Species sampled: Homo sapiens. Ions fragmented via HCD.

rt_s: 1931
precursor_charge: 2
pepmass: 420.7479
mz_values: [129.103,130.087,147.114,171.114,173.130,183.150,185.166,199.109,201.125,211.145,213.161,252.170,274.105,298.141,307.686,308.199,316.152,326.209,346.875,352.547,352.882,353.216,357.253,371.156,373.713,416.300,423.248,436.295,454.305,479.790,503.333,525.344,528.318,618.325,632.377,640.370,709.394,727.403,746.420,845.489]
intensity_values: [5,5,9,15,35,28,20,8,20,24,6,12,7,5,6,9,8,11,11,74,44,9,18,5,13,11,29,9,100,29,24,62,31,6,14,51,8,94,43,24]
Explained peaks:
- y1, 147.114
- y3, 357.253
- y4, 454.305
- y5, 525.344
- y6, 640.370
- y7, 727.403
- b2, 201.125
- b3, 316.152
- y1-18, 129.103
- y1-17, 130.087
- y4-18, 436.295
- y7-18, 709.394
- b3-18, 298.141
- a2, 173.130
- int. PL-28, 183.150
- int. PL, 211.145
- int. SDA, 274.105
- int. PPL, 308.199
- int. SDAP, 371.156
Call: LSDAPPLK, confident, 99%
Theoretical neutral mass: 839.4753 Da | Bond coverage: 6 of 7 | Taxon: Homo sapiens | Order taken from the database: P6-L7